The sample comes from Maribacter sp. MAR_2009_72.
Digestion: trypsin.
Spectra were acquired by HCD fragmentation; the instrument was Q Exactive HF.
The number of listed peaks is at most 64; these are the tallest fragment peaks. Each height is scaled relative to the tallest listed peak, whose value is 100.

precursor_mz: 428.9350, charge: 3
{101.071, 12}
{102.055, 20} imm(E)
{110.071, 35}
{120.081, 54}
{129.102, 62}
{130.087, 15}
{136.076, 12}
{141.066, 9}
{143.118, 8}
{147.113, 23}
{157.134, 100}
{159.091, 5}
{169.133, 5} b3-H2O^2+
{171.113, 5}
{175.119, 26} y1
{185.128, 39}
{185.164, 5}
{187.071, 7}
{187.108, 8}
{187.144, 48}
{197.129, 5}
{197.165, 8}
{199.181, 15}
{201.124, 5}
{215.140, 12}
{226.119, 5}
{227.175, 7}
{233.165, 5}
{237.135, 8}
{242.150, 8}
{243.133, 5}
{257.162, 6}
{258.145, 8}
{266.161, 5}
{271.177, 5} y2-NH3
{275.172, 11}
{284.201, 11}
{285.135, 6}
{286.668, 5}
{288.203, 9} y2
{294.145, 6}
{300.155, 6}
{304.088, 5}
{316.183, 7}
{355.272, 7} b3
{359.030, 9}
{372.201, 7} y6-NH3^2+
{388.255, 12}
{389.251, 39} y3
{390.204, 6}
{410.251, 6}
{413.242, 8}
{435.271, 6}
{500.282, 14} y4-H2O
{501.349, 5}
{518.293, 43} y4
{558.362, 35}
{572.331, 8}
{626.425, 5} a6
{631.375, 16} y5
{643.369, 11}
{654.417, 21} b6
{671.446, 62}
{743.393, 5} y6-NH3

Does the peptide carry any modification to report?
No.

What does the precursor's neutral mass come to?
1283.783 Da, which is the difference m/z − 1.00728 multiplied by 3.

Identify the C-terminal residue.
Arginine (R)

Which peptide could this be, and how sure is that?
KILLGELETIR (99%)

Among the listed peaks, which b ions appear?
b3 and b6.